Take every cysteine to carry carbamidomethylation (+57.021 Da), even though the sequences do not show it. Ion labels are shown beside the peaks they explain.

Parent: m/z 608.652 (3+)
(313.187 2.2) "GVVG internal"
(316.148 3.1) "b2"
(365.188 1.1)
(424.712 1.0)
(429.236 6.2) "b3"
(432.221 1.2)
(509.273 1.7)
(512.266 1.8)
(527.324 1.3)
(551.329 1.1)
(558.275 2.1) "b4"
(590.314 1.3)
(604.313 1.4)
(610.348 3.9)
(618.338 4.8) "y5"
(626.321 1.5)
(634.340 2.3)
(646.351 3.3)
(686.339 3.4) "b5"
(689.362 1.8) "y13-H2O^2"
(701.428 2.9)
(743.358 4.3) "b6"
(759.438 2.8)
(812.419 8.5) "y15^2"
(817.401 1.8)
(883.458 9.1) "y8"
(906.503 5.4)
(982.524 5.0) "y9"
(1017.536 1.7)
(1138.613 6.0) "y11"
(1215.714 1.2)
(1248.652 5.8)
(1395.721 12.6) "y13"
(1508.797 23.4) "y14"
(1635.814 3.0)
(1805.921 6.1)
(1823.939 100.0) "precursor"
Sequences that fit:
1. K[Lactyl]DLEQGVVGAHGLLCR - very likely, 90%
Elemental formula: C77H130N24O25S; Calculated monoisotopic mass: 1822.9360 Da; Cleavages seen: 9 of 15; Source protein: Glyoxylate reductase/hydroxypyruvate reductase (Grhpr, Q91Z53); Organism: Mus musculus

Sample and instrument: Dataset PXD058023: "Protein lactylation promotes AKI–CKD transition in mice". Sampled organism(s): Mus musculus. The sample: material: kidney. Digestion: trypsin. Acquisition instrument: timsTOF Pro. Charge deconvolution was applied to those fragments whose charge was readable.